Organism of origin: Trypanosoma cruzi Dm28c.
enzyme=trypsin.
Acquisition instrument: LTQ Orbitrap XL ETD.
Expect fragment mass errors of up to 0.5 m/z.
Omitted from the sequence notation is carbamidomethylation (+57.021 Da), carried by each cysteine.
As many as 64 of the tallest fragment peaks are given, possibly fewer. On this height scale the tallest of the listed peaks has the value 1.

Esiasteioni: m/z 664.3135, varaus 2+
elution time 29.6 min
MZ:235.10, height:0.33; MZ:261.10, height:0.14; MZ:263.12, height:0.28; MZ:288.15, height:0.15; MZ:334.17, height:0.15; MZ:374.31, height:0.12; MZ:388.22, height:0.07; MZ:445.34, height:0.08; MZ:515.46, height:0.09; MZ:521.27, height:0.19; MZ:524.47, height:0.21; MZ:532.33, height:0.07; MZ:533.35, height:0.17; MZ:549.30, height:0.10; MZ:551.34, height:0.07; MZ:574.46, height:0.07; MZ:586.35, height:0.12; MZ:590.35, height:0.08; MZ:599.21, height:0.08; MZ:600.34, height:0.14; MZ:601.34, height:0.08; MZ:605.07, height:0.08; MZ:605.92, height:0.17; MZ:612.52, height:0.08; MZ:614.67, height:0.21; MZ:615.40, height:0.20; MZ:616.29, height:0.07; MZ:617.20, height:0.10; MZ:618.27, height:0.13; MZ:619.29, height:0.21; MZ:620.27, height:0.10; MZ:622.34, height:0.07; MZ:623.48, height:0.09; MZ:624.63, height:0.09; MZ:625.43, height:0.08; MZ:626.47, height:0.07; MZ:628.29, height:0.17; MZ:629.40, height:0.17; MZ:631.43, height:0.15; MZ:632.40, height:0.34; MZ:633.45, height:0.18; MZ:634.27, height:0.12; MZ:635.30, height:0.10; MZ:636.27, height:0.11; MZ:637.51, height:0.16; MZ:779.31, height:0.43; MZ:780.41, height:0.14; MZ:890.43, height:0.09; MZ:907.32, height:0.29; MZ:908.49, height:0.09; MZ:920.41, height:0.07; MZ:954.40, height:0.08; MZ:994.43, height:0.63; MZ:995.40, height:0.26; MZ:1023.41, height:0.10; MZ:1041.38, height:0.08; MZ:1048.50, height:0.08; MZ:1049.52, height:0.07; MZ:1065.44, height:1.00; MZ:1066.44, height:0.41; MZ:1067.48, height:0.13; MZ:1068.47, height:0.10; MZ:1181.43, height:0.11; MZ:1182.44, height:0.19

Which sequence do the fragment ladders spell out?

Precursor neutral mass is 1326.612 Da (m/z 664.3135, charge state 2+).

Take water plus a proton (19.018) as the start and read the y series from the C-terminus:
y2 261.10: +242.08 = a gap that fits E + L/I, or K/Q + N (order open)
y3 374.31: +113.21 = L/I
y4 521.27: +146.96 = possibly F, or M(+15.99)
y6 779.31: +258.04 = possibly E + E
y7 907.32: +128.01 = K/Q
y8 994.43: +87.11 = S
y9 1065.44: +71.01 = A
Spacing between the final y ion and MH+: 262.18 = a gap that fits D + F, or D + M(+15.99), or M + M, or V + Y (order open)

b series read N-terminus first; origin at a proton (1.007):
b2 263.12: +262.11 = a gap that fits D + F, or D + M(+15.99), or M + M, or V + Y (order open)
b3 334.17: +71.05 = A
b5 549.30: +215.13 = a gap that fits K/Q + S, or N + T (order open)
b 954.40: +405.10 = a gap, not read here
b 1181.43: +227.03 = a gap that fits A + R, or K/Q + V, or L/I + N (order open)
From the final b ion to the whole peptide (MH+ minus water): 128.18 = K/Q

b 1181.43 plus y 261.10 differs from the neutral mass plus two protons by 113.90 = N

So far the sequence reads <gap 262.11>AS(K/Q)<gap 258.04><gap 146.96>LN(K/Q), with masses in place of the unread parts. Mass does not tell L from I, so L stands for either.

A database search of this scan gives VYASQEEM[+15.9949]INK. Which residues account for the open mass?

- VY: calculated 262.132, observed 262.11
- EE: calculated 258.085, observed 258.04
- M[+15.9949]: calculated 147.035, observed 146.96
Total: 1326.613 Da calculated, 1326.612 Da from the precursor.

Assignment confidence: very strong, 99%
Fragment assignments:
1065.44: y9
994.43: y8
779.31: y6
1066.44: y9 isotope
235.10: a2
907.32: y7
263.12: b2
995.40: y8 isotope
614.67: y10(2+)
521.27: y4
533.35: y9(2+)
334.17: b3
261.10: y2
780.41: y6 isotope
374.31: y3
1181.43: b10
549.30: b5
908.49: y7 isotope
1048.50: y9-NH3
954.40: b8
532.33: b5-NH3